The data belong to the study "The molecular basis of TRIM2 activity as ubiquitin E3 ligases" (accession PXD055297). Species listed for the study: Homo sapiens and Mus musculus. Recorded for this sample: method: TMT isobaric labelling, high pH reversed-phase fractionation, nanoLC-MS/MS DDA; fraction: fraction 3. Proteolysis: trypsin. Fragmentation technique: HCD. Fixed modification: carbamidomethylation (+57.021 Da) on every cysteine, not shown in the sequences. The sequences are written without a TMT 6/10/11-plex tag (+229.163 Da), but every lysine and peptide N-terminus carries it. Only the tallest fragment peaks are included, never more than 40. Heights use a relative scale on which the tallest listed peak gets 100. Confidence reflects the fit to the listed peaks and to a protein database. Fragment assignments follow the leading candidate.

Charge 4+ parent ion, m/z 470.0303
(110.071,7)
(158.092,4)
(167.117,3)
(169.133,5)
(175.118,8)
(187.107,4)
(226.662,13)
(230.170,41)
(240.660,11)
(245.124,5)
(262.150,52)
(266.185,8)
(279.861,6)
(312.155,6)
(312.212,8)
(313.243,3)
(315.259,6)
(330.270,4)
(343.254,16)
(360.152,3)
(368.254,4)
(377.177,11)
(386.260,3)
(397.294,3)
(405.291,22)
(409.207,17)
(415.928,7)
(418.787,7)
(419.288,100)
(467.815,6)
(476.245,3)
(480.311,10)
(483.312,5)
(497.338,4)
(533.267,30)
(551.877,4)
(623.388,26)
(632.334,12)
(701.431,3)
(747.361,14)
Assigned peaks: 175.118: y1 +R, 262.150: y2 +S, 377.177: y3 +D, 476.245: y4 +V, 533.267: y5 +G, 632.334: y6 +V, 747.361: y7 +D, 343.254: b1 +L, 480.311: b2 +H, 240.660: b2(2+), 419.288: b3(2+) +K, 279.861: b3(3+), 467.815: b4(2+) +P, 312.212: b4(3+), 623.388: b7(2+) +PVD, 415.928: b7(3+), 701.431: b9(2+) +VG, 158.092: y1-17, 245.124: y2-17, 360.152: y3-17, 315.259: a1, 312.155: internal PVD, 409.207: internal PPVD, 110.071: immonium H, 230.170: cleaved tag
Leading candidate: LHKPPVDVGVDSR
P(correct): 0.99
Formula: C78[13C]8H143N21[15N]2O23 | Mass error: -0.8 ppm | Intensity explained: 82% | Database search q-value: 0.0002 | From protein: Monocarboxylate transporter 4 (Slc16a3, P57787) | Taxon: Mus musculus | Neutral mass: 1876.092 Da | Order not fixed by the main ion series: P5-V6